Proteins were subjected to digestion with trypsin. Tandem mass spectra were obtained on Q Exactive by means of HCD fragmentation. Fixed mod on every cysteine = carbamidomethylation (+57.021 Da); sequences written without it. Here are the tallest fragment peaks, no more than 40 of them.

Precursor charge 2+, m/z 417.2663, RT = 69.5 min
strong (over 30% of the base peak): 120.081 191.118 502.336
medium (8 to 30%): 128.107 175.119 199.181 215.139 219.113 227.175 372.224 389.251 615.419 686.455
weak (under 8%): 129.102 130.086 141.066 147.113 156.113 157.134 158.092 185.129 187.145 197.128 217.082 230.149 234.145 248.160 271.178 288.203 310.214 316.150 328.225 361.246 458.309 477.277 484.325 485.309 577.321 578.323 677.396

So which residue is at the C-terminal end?
R, arginine.

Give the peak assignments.
175.119: y1 +R, 288.203: y2 +L, 389.251: y3 +T, 502.336: y4 +I, 615.419: y5 +I, 686.455: y6 +A, 219.113: b2 +FA, 158.092: y1-NH3, 271.178: y2-NH3, 372.224: y3-NH3, 484.325: y4-H2O, 485.309: y4-NH3, 191.118: a2, 157.134: int(AI-CO), 185.129: int(AI), 187.145: int(IT-CO), 197.128: int(IT-H2O), 199.181: int(II-CO), 215.139: int(IT), 227.175: int(II), 310.214: int(IIT-H2O), 328.225: int(IIT), 120.081: immonium F

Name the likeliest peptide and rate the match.
FAIITLR
Conf.: confident, 99%

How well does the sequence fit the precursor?
Since the calculated m/z is 417.2658, the error works out to +1.2 ppm.

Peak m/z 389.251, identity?
m/z 389.251 is due to y3, that is, the last 3 residues (TLR), charge 1+.

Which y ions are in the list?
y1, y2, y3, y4, y5 and y6.

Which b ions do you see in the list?
b2.